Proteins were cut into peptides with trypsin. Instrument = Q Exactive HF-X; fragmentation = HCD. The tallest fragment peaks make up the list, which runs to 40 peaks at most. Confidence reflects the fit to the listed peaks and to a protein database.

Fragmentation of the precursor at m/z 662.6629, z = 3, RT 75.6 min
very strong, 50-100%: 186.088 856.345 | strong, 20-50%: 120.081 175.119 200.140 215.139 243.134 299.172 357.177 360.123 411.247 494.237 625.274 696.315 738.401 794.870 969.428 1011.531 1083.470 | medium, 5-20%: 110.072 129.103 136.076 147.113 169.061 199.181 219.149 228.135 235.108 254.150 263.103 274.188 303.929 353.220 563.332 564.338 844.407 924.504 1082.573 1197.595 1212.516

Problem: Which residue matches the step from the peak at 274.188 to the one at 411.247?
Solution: The gap amounts to 137.059; the matching residue is histidine (H) at residue mass 137.059.

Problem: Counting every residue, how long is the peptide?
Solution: A total of 18 residues.

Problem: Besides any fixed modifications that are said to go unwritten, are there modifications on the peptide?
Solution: No, there is none to report.

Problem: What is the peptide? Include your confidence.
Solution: ANLVDFEDASSVNNVHVR
Confidence: secure
Runners-up: none in contention

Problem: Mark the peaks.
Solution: {"110.072": "Imm-H", "120.081": "Imm-F", "169.061": "b(2)-NH3", "175.119": "y(1)", "186.088": "b(2)", "274.188": "y(2)", "299.172": "b(3)", "411.247": "y(3)", "738.401": "y(6)", "794.870": "y(14)²⁺", "844.407": "y(15)²⁺", "924.504": "y(8)", "1011.531": "y(9)", "1082.573": "y(10)", "1197.595": "y(11)"}

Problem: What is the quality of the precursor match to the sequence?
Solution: That is an error of +3.3 ppm, since the calculated m/z is 662.6607.

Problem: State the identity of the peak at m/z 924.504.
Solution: The ion y(8) gives the peak at m/z 924.504; it corresponds to the last 8 residues (SVNNVHVR), charge 1+.